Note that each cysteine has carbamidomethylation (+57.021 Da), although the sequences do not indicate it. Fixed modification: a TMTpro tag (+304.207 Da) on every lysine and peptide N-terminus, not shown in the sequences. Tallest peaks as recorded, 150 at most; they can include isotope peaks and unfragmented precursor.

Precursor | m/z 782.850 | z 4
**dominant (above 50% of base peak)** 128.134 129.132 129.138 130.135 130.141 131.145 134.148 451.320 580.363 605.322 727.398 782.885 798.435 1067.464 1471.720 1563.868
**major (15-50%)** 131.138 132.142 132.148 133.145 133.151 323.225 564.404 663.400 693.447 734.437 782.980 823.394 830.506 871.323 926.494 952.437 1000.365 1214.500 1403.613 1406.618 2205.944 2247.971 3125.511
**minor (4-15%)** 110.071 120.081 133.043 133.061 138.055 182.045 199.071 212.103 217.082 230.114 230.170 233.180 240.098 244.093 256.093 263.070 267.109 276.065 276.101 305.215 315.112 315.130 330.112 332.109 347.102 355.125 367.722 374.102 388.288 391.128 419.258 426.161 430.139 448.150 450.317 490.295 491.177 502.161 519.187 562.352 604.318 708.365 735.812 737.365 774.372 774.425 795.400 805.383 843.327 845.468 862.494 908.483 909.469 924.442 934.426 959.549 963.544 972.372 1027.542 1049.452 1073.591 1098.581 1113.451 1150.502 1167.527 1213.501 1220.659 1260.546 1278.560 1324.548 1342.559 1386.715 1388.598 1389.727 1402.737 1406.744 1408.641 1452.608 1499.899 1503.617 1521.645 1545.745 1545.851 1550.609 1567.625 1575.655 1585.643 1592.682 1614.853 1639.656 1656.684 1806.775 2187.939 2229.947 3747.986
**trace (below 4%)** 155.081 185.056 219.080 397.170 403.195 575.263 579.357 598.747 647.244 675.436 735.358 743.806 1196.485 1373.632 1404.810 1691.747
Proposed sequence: NADMSEDM(+15.99)QQDAVDCATQAM(+15.99)EK 99%
Mods: oxidation on M8 and oxidation on M20; Formula: C111[13C]14H204N30[15N]4O50S4; Backbone bonds with an ion: 18 of 21; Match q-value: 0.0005; Source protein: Dynein light chain 2, cytoplasmic (Dynll2, Q78P75); Residues: 10-31; Species: Rattus norvegicus; Neutral mass: 3127.371 Da; Order taken from the database: M4-S5, Q10-D11, D14-C15
Fragment annotation: 128.134 is reporter, 129.132 is reporter, 129.138 is reporter, 130.135 is reporter, 130.141 is reporter, 131.138 is reporter, 131.145 is reporter, 132.142 is reporter, 132.148 is reporter, 133.043 is immonium C(cam), 133.145 is reporter, 133.151 is reporter, 134.148 is reporter, 199.071 is int(SE-H2O), 212.103 is int(TQ-H2O), 217.082 is int(SE), 219.080 is int(MS), 230.114 is int(TQ), 244.093 is int(QD), 263.070 is int(DM(+15.99)), 276.065 is int(DC), 276.101 is int(M(+15.99)Q), 305.215 is intact tag, 315.130 is int(QDA), 332.109 is int(SED), 347.102 is int(DCA), 391.128 is int(DM(+15.99)Q), 419.258 is b1, 448.150 is int(DCAT), 451.320 is y1, 490.295 is b2, 519.187 is int(DM(+15.99)QQ), 562.352 is y2-H2O, 580.363 is y2, 605.322 is b3, 663.400 is y3-CH4SO, 727.398 is y3, 734.437 is y4-CH4SO, 795.400 is a5, 798.435 is y4, 805.383 is b5-H2O, 823.394 is b5, 862.494 is y5-CH4SO, 908.483 is y5-H2O, 909.469 is y5-NH3, 924.442 is a6, 926.494 is y5, 934.426 is b6-H2O, 952.437 is b6, 963.544 is y6-CH4SO, 1027.542 is y6, 1049.452 is b7-H2O, 1067.464 is b7, 1098.581 is y7, 1150.502 is b8-CH4SO, 1196.485 is b8-H2O, 1214.500 is b8, 1278.560 is b9-CH4SO, 1324.548 is b9-H2O, 1342.559 is b9, 1373.632 is y9, 1406.618 is b10-CH4SO, 1452.608 is b10-H2O, 1521.645 is b11-CH4SO, 1567.625 is b11-H2O, 1585.643 is b11, 1592.682 is b12-CH4SO, 1639.656 is b12-NH3, 1656.684 is b12, 1691.747 is b13-CH4SO, 1806.775 is b14-CH4SO

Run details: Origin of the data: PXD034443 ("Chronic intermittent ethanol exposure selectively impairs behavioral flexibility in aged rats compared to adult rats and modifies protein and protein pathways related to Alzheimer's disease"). Taxon: Rattus norvegicus. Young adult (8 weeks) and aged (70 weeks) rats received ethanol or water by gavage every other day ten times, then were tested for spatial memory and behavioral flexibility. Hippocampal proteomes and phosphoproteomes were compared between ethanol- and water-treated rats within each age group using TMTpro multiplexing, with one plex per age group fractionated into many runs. Experimental condition: material: hippocampus; time: aged (70 weeks old at start); tmt mix: ethanol gavage and water gavage rats; fraction: 5. Protease for the digest: trypsin. Run on Q Exactive HF.